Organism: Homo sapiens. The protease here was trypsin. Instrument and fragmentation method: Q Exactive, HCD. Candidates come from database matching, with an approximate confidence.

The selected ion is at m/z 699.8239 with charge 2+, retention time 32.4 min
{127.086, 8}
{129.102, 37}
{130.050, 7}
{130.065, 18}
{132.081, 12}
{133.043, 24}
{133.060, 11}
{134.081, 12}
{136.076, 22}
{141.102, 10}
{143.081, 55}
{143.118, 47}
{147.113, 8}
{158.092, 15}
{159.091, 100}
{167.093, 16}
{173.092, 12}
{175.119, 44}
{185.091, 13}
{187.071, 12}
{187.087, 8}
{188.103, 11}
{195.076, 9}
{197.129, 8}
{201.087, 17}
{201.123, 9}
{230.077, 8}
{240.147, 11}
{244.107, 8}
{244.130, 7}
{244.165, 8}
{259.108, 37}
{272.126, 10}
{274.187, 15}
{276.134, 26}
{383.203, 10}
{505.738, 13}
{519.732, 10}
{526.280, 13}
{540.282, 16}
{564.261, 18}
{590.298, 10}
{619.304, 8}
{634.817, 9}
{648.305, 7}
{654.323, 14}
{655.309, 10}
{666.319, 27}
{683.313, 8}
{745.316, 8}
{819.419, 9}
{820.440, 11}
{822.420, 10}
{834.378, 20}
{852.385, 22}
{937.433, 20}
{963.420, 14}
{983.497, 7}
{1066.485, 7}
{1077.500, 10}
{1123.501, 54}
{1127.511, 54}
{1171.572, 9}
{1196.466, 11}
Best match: AAEPERPADEGWA
Reliability: very high, 99%
Close rivals: none
Calculated mass: 1397.6212 Da | Bonds covered: 7 of 12 | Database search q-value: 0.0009 | Protein: Filensin (BFSP1, Q12934) | Location: 24-36 | Precursor neutral mass: 1397.633 Da | Order taken from the database: P4-R6, P7-A8, W12-A13
Ion assignments: 159.091 imm W; 143.081 b2; 1127.511 y10; 1123.501 b11; 666.319 internal PERPAD; 276.134 y2; 937.433 b9; 564.261 y10(2+); 654.323 b6; 822.420 b8; 272.126 b3; 383.203 internal PER; 745.316 y7; 1066.485 b10; 244.130 a3